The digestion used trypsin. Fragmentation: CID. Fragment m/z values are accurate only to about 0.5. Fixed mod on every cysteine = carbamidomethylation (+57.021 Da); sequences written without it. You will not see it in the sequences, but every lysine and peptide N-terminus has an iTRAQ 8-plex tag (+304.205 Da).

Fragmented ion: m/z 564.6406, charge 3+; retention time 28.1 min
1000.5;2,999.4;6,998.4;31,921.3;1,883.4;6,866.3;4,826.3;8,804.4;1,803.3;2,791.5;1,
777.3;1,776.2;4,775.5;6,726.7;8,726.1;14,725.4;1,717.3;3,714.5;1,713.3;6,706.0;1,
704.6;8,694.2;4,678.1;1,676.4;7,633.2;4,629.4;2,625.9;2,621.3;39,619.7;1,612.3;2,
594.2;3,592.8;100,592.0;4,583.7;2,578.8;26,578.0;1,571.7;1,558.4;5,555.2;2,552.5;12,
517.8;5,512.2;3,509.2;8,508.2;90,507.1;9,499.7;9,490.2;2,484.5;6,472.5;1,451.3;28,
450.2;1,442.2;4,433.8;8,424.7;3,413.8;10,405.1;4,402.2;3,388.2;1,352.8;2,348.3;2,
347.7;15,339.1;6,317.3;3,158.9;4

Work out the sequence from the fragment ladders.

The neutral mass of the precursor (m/z 564.6406, 3+) is 1690.900 Da.

Starting from water plus a proton (19.018), the y series reads from the C-terminus:
y1 451.3: +432.3 = K(+304.21)
y2 508.2: +56.9 = G
y3 694.2: +186.0 = W
From the final y ion to the full peptide (MH+): 997.7 = a gap that this step does not resolve

Take a proton (1.007) as the start and read the b series from the N-terminus:
b 713.3: +712.3 = a gap that this step does not resolve
b 826.3: +113.0 = L/I
b 883.4: +57.1 = G
b 998.4: +115.0 = D
From the last b ion to the whole peptide (MH+ - H2O): 675.5 = a gap that this step does not resolve

From these steps alone: {712.3}LGDWGK. Mass does not tell L from I, so L stands for either.

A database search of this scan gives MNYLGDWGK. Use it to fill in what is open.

712.3 Da is [+304.2054]-MNY, whose residues add up to 712.352.
Its calculated mass is 1690.896 Da, and the precursor gives 1690.900.

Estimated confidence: confident
Identified fragments: {"451.3": "y(1)", "508.2": "y(2)", "694.2": "y(3)", "347.7": "y(3)^2+", "713.3": "b(3)", "826.3": "b(4)", "413.8": "b(4)^2+", "883.4": "b(5)", "442.2": "b(5)^2+", "998.4": "b(6)", "499.7": "b(6)^2+", "592.8": "b(7)^2+", "621.3": "b(8)^2+", "676.4": "y(3)-H2O", "424.7": "y(5)-H2O^2+", "612.3": "b(8)-H2O^2+", "158.9": "imm W", "509.2": "y(2) isotope", "714.5": "b(3) isotope", "999.4": "b(6) isotope"}